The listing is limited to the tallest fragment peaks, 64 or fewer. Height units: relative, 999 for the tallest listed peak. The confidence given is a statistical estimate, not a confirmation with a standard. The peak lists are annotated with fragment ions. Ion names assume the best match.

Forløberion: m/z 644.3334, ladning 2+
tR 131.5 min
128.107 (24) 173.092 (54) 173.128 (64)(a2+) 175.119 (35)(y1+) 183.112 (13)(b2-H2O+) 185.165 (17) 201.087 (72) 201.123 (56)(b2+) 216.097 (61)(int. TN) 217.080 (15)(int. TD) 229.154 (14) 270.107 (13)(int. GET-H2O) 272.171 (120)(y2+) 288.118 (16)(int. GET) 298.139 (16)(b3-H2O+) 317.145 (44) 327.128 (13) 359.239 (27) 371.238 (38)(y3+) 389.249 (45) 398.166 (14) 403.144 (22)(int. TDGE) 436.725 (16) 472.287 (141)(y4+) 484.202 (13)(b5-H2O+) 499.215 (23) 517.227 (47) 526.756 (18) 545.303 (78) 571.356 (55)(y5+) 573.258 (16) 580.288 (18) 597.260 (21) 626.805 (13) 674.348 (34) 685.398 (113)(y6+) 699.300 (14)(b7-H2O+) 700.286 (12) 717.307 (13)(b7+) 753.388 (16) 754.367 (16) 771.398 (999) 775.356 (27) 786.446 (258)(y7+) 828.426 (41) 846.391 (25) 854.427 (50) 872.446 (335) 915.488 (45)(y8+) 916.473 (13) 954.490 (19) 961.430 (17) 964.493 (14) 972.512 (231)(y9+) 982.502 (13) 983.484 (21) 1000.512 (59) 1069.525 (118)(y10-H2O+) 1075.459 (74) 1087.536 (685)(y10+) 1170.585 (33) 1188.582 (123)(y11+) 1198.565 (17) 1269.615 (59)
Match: VTDGETNVTVPR 0.99
Mods: none
Bond coverage: 11 of 11
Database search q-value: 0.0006
Protein: DNA topoisomerase 1 (topA, A0A0V8RZH2)
Protein positions: 840-851
Species: Schaalia odontolytica
Specificity: one end was not made by the enzyme
Residues the ladder does not order: none

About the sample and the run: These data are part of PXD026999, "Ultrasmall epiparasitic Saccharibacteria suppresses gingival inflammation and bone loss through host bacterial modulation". Sample species: Schaalia odontolytica. Cells grown 24 h in BHI; SDS boiling, freeze-thaw and washes to purify cell walls; mutanolysin release of cell wall proteins; FASP trypsin digestion; C18 cleanup; nanoLC-MS/MS on Orbitrap Fusion. Sample details: material: cell wall; medium: brain heart infusion (BHI) broth; time: 24 h growth; extract: mutanolysin-released cell wall proteins. Protein cleavage by trypsin. The peptides were measured on Orbitrap Fusion.